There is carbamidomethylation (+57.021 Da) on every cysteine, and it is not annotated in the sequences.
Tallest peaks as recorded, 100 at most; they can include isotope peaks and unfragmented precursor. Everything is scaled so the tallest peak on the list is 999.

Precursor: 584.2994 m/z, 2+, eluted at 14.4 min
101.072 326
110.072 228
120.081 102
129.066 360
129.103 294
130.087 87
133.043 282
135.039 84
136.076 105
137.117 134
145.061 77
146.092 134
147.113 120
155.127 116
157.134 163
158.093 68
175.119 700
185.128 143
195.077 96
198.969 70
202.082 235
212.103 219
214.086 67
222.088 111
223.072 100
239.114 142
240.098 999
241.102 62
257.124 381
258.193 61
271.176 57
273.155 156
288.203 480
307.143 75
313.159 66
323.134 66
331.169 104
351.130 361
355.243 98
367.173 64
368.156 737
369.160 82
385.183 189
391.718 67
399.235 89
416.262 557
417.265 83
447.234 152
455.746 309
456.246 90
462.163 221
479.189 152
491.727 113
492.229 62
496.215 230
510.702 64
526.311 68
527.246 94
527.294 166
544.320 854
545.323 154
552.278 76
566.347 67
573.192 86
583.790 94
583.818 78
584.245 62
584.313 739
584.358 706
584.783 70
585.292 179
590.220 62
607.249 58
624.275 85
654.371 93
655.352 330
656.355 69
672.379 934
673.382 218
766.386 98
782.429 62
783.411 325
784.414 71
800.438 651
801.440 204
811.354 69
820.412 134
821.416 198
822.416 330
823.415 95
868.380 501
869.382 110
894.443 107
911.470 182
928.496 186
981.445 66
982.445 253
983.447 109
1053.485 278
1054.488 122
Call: (pyro)-QQQQQQQLR (high)
Formula: C47H78N18O17; Theoretical neutral mass: 1166.5792 Da; Mass error: +4.3 ppm; Matched intensity: 52%; Order not shown by the fragments: Q1-Q2
Identified fragments: imm(Q) (101.072), y1-NH3 (158.093), y1 (175.119), a2 (212.103), b2-H2O (222.088), b2-NH3 (223.072), b2 (240.098), b2 isotope (241.102), internal QQ (257.124), y2-NH3 (271.176), y2 (288.203), b3-NH3 (351.130), b3 (368.156), b3 isotope (369.160), internal QQQ (385.183), y3-NH3 (399.235), y3 (416.262), y3 isotope (417.265), b4-NH3 (479.189), b4 (496.215), y4-H2O (526.311), y4-NH3 (527.294), y4 (544.320), y4 isotope (545.323), b5-NH3 (607.249), b5 (624.275), y5-NH3 (655.352), y5-NH3 isotope (656.355), y5 (672.379), y5 isotope (673.382), y6-NH3 (783.411), y6-NH3 isotope (784.414), y6 (800.438), y6 isotope (801.440), y7-NH3 (911.470), y7 (928.496)

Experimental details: This sample is of Homo sapiens origin. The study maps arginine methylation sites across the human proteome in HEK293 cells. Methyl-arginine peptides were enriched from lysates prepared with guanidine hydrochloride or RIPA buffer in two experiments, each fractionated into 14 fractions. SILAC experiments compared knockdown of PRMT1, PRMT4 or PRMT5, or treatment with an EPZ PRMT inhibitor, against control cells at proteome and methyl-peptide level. The sample: strain: HEK293; material: cells; extract: total proteome; method: SILAC labelling; fraction: 11. Enzymatic digestion was performed using trypsin. The method of fragmentation was HCD.